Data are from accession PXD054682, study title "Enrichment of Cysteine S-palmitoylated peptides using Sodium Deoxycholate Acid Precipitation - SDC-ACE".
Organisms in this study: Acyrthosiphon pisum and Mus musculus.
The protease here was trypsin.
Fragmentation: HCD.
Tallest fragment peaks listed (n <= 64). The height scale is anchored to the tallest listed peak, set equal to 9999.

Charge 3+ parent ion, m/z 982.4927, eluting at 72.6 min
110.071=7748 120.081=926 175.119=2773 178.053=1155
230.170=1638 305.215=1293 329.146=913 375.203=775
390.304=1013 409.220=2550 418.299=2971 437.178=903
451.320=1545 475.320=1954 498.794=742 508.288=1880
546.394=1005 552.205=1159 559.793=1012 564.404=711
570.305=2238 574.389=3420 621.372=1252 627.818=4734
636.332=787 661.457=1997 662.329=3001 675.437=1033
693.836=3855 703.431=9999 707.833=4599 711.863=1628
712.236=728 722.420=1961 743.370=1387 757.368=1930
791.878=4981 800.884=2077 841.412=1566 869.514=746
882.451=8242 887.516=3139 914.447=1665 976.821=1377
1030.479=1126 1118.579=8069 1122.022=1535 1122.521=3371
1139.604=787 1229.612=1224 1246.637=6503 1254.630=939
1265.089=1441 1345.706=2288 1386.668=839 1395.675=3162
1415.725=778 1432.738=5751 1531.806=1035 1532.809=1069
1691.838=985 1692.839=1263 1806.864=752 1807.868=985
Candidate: [+304.2071]-LGVEPSHDDC[+57.0215]VSVQHVC[+57.0215]TIVSFR (0.99)
Explained intensity: 81% | Bond coverage: 18 of 22 | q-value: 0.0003 | Protein: Hexokinase-1 (Hk1, P17710) | Residues: 415-437 | Residues the ladder does not order: P5-S6, H7-D8, H15-V16, S21-F22
Peaks accounted for: 110.071 [Imm-H]; 120.081 [Imm-F]; 175.119 [y1]; 305.215 [whole tag]; 390.304 [a1]; 409.220 [y3]; 418.299 [b1]; 437.178 [int(PSHD)]; 475.320 [b2]; 508.288 [y4]; 546.394 [a3]; 552.205 [int(PSHDD)]; 559.793 [y9²⁺]; 570.305 [b8²⁺]; 574.389 [b3]; 621.372 [y5]; 627.818 [b9²⁺]; 675.437 [a4]; 703.431 [b4]; 707.833 [b10²⁺]; 712.236 [int(PSHDDC[+57.0215])]; 722.420 [y6]; 757.368 [b11²⁺]; 791.878 [b12-H2O²⁺]; 800.884 [b12²⁺]; 841.412 [b13-H2O²⁺]; 882.451 [y7]; 887.516 [b6]; 914.447 [b14²⁺]; 976.821 [p-NH3³⁺]; 1118.579 [y9]; 1122.022 [y19²⁺]; 1122.521 [y19²⁺+i]; 1139.604 [b8]; 1229.612 [y10-NH3]; 1246.637 [y10]; 1254.630 [b9]; 1345.706 [y11]; 1432.738 [y12]; 1531.806 [y13]; 1532.809 [y13+i]; 1691.838 [y14]; 1692.839 [y14+i]; 1806.864 [y15]; 1807.868 [y15+i]